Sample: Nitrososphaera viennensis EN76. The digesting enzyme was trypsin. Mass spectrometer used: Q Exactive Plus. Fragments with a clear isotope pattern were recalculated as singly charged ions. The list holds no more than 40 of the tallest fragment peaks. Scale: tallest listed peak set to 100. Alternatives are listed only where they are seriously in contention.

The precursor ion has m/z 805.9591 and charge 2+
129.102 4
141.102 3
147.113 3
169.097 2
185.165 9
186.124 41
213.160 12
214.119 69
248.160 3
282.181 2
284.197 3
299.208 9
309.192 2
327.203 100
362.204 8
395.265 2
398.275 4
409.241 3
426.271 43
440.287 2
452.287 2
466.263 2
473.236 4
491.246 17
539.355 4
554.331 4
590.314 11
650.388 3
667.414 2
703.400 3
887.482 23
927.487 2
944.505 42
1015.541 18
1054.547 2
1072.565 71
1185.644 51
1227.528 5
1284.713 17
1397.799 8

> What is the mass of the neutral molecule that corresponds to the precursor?
Taking the proton mass 1.00728 off the m/z and then multiplying by 2 gives 1609.904 Da.

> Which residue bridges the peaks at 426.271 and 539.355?
Spacing 113.084 -> leucine or isoleucine (L/I), residue mass 113.084.

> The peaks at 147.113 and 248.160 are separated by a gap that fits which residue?
A residue mass of 101.048, that of threonine (T), matches the observed gap of 101.047.

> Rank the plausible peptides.
NVLVLGAGPSLVENTK
Match confidence: 99%

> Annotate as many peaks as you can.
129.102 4 y1-18
141.102 3 ?
147.113 3 y1
169.097 2 ?
185.165 9 internal VL-28
186.124 41 a2
213.160 12 internal VL
214.119 69 b2
248.160 3 y2
282.181 2 ?
284.197 3 ?
299.208 9 a3
309.192 2 b3-18
327.203 100 b3
362.204 8 y3
395.265 2 ?
398.275 4 a4
409.241 3 b4-17
426.271 43 b4
440.287 2 ?
452.287 2 ?
466.263 2 ?
473.236 4 y4-18
491.246 17 y4
539.355 4 b5
554.331 4 ?
590.314 11 y5
650.388 3 b7-17
667.414 2 b7
703.400 3 y6
887.482 23 y8
927.487 2 ?
944.505 42 y9
1015.541 18 y10
1054.547 2 y11-18
1072.565 71 y11
1185.644 51 y12
1227.528 5 ?
1284.713 17 y13
1397.799 8 y14

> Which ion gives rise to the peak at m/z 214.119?
The ion observed at m/z 214.119 is b2. It represents the first 2 residues (NV), charge 1+.

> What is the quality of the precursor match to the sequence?
Error in ppm: -0.2 (calculated m/z 805.9592).